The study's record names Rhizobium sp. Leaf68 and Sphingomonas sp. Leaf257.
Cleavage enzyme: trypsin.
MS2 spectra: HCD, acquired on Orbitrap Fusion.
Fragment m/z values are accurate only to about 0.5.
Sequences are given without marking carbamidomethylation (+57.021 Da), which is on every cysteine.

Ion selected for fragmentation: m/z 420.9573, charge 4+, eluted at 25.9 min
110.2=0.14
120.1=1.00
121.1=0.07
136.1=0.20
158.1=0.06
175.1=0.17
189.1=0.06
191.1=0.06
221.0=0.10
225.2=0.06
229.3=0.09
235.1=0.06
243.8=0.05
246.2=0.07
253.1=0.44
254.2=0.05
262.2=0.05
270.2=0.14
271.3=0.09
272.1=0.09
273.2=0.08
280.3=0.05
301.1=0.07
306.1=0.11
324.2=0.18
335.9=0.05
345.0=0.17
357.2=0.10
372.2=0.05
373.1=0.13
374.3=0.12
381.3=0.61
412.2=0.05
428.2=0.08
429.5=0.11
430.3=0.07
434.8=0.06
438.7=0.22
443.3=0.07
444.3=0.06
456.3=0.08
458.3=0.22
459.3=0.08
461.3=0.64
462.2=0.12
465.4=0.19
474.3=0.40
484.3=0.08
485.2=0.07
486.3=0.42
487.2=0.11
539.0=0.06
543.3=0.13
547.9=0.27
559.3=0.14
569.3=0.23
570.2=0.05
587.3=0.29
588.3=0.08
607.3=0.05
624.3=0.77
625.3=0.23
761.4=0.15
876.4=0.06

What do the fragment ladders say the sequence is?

From precursor m/z 420.9573 and charge 4+, the neutral mass comes to 1679.800 Da.

y series (read from the C-terminus; start 19.018, water plus a proton):
y1 175.1: +156.1 = R
y2 246.2: +71.1 = A
y3 374.3: +128.1 = K/Q
y4 461.3: +87.0 = S
y5 624.3: +163.0 = Y
y6 761.4: +137.1 = H
y7 876.4: +115.0 = D
Going from the last y ion to the whole peptide (MH+): 804.4 = a gap, not read here

b series from the N-terminal end, starting value H+ (1.007):
b2 270.2: +269.2 = perhaps L/I + R (order unknown)
b3 357.2: +87.0 = S
b4 486.3: +129.1 = E
b5 587.3: +101.0 = T

From b 587.3, y 876.4 and the neutral mass: 218.1 = perhaps A + F, or A + M(+15.99), or M + S (order unknown)

Result: {269.2}SET{218.1}DHYS(K/Q)AR, incomplete where a mass is shown.

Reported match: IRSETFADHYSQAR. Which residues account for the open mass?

269.2 Da is IR, whose residues add up to 269.185.
218.1 Da is FA, whose residues add up to 218.106.
Peptide mass: 1679.802 Da (calculated).

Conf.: confident
Annotation:
m/z 110.2: imm H
m/z 120.1: imm F
m/z 136.1: imm Y
m/z 158.1: y(1)-NH3
m/z 175.1: y(1)
m/z 243.8: b(4)^2+
m/z 246.2: y(2)
m/z 253.1: b(2)-NH3
m/z 270.2: b(2)
m/z 357.2: b(3)
m/z 374.3: y(3)
m/z 381.3: y(6)^2+
m/z 438.7: y(7)^2+
m/z 443.3: y(4)-H2O
m/z 458.3: a(4)
m/z 461.3: y(4)
m/z 462.2: y(4) 13C
m/z 465.4: y(8)-H2O^2+ or y(12)-H2O^3+
m/z 474.3: y(8)^2+
m/z 486.3: b(4)
m/z 487.2: b(4) 13C
m/z 547.9: y(9)^2+
m/z 559.3: a(5)
m/z 569.3: b(5)-H2O
m/z 587.3: b(5)
m/z 588.3: b(5) 13C
m/z 607.3: y(5)-NH3
m/z 624.3: y(5)
m/z 625.3: y(5) 13C
m/z 761.4: y(6)
m/z 876.4: y(7)